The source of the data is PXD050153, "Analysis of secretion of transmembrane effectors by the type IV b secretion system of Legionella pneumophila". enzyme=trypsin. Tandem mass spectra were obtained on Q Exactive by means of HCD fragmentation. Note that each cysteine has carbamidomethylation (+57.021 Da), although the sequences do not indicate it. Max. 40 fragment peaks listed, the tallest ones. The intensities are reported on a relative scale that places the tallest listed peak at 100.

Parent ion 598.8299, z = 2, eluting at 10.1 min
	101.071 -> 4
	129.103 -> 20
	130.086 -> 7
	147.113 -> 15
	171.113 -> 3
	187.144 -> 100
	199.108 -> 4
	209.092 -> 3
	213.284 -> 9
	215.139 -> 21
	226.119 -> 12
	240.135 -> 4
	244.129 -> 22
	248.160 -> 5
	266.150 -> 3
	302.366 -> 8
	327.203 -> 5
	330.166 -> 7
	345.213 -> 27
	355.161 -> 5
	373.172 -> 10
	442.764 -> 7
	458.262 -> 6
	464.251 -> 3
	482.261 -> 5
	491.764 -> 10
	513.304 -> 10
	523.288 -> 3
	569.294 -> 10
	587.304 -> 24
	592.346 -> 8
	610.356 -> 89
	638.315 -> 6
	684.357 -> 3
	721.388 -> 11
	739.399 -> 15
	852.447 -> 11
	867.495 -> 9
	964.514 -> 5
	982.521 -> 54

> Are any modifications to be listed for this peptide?
No, nothing to report.

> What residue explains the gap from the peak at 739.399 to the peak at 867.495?
The separation is 128.096, consistent with lysine (K) at residue mass 128.095.

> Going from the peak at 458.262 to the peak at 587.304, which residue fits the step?
The observed gap, 129.042, agrees with the residue mass of glutamate (E), 129.043.

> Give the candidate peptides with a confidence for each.
TIDKEPPAPTK
Chance of being right: 99%

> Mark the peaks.
129.103	y1-H2O
130.086	y1-NH3
147.113	y1
171.113	int PT-CO
187.144	a2
199.108	int PT
215.139	b2
244.129	int DK
248.160	y2
266.150	int PPA
327.203	y3-H2O
330.166	b3
345.213	y3
355.161	int DKE-H2O
373.172	int DKE
458.262	b4
464.251	int PPAPT
491.764	y9^2+
513.304	y5
569.294	b5-H2O
587.304	b5
592.346	y6-H2O
610.356	y6
684.357	b6
721.388	y7-H2O
739.399	y7
852.447	b8
867.495	y8
964.514	y9-H2O
982.521	y9